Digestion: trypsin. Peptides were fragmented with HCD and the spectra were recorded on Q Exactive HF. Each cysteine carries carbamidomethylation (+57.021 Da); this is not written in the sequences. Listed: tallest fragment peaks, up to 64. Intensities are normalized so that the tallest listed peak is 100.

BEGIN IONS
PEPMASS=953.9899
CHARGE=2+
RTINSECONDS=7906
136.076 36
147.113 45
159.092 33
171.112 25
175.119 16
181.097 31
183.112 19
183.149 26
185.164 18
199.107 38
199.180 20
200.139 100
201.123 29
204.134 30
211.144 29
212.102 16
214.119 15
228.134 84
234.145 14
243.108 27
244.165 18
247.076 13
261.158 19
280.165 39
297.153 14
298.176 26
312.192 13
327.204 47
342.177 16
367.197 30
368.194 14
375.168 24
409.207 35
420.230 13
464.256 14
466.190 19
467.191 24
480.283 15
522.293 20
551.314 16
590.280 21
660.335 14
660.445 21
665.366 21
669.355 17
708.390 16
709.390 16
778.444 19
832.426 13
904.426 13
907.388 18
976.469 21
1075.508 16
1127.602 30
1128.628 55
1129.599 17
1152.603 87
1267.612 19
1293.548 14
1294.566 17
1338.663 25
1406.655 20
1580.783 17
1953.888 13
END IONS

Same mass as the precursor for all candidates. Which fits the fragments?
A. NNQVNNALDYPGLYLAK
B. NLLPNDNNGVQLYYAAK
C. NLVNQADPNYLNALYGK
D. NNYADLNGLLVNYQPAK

C, NLVNQADPNYLNALYGK. Totals of matched b and y ions: 2 for A, 2 for B, 13 for C and 1 for D.

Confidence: confident
Fragment annotation: imm. Y (136.076); y1 (147.113); a2 (200.139); y2 (204.134); b2 (228.134); b3 (327.204); VNQ internal (342.177); y3 (367.197); PNY internal (375.168); y4 (480.283); y5 (551.314); y6 (665.366); y7 (778.444); y10 (1152.603); y11 (1267.612); y12 (1338.663); y14 (1580.783)